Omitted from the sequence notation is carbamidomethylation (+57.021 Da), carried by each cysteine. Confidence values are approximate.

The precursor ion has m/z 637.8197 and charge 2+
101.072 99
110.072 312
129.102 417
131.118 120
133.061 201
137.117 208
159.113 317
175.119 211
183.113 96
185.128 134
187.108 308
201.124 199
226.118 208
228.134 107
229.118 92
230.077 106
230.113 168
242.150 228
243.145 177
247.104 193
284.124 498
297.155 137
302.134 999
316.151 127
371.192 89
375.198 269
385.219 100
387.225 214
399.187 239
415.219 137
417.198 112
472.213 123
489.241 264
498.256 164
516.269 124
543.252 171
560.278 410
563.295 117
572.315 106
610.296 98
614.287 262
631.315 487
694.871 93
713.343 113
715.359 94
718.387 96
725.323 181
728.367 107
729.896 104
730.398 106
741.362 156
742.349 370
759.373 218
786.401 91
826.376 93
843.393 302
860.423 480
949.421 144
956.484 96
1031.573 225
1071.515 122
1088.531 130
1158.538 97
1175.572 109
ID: VSDLTQAANKNN
P(correct): 0.99
Mods: none; Error: -1.1 ppm; Matched intensity: 67%; Protein match: Desmin (DES, P17661); Location: 300-311; Organism: Homo sapiens; Residues whose order the peaks leave open: none
Annotated peaks: Imm-Q = 101.072; y1 = 133.061; a2 = 159.113; b2 = 187.108; int(DL-28) = 201.124; int(DL) = 229.118; y2-17 = 230.077; int(TQ) = 230.113; int(NK) = 243.145; y2 = 247.104; b3-18 = 284.124; b3 = 302.134; int(SDL) = 316.151; y3 = 375.198; int(AANK) = 385.219; a4 = 387.225; b4 = 415.219; int(SDLT) = 417.198; y4-17 = 472.213; y4 = 489.241; b5-18 = 498.256; b5 = 516.269; y5-17 = 543.252; y5 = 560.278; y6-17 = 614.287; y6 = 631.315; b7 = 715.359; y7-17 = 742.349; y7 = 759.373; b8 = 786.401; y8-17 = 843.393; y8 = 860.423; y9-17 = 956.484; y10-17 = 1071.515; y10 = 1088.531; y11-17 = 1158.538; y11 = 1175.572

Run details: The specimen is from Homo sapiens. Experimental condition: material: FFPE prostate tissue; extract: whole cell protein extract; method: super-SILAC spike-in, SAX fractionation, Q Exactive. Precursors were fragmented using HCD.